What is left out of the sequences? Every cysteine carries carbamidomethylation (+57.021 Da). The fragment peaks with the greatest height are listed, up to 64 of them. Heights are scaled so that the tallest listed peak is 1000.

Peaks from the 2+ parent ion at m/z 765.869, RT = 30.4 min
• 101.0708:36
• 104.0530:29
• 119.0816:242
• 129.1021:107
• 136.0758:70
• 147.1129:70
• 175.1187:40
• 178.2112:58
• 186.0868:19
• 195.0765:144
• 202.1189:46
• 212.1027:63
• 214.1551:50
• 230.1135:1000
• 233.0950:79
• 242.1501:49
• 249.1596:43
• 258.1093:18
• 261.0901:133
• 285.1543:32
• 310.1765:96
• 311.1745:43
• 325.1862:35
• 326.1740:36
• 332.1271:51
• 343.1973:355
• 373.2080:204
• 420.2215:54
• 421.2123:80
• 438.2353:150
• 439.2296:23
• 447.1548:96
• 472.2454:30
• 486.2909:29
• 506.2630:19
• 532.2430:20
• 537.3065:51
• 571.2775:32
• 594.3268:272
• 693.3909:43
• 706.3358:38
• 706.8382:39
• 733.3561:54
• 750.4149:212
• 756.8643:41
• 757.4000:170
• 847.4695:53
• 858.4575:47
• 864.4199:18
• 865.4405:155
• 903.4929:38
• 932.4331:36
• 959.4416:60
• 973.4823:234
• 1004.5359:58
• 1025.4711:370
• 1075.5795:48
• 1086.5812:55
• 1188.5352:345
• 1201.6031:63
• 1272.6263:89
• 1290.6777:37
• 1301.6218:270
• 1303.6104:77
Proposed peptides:
1) TQLYCDGVGVQYK - 0.99
Modifications: only the fixed ones
Molecular formula: C67H103N17O22S
Bonds covered: 11 of 12
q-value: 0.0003
Cleavage: one end was not made by the enzyme
What each peak is:
  101.0708 imm Q
  129.1021 y1-18
  136.0758 imm Y
  147.1129 y1
  202.1189 a2
  212.1027 b2-18
  214.1551 int. QL-28
  230.1135 b2
  242.1501 int. QL
  285.1543 int. GVQ
  310.1765 y2
  311.1745 y2 M+1
  325.1862 b3-18
  326.1740 b3-17
  343.1973 b3
  420.2215 y3-18
  421.2123 y3-17
  438.2353 y3
  506.2630 b4
  537.3065 y4
  594.3268 y5
  693.3909 y6
  706.3358 y12-18(2+)
  706.8382 y12-18(2+) M+1
  750.4149 y7
  756.8643 prec-18(2+)
  865.4405 y8
  1025.4711 y9
  1188.5352 y10
  1301.6218 y11

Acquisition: Experimental condition: run type: standard; material: synthetic tryptic peptide pool. Acquisition: HCD on Orbitrap Fusion ETD. The peptides are synthetic standards.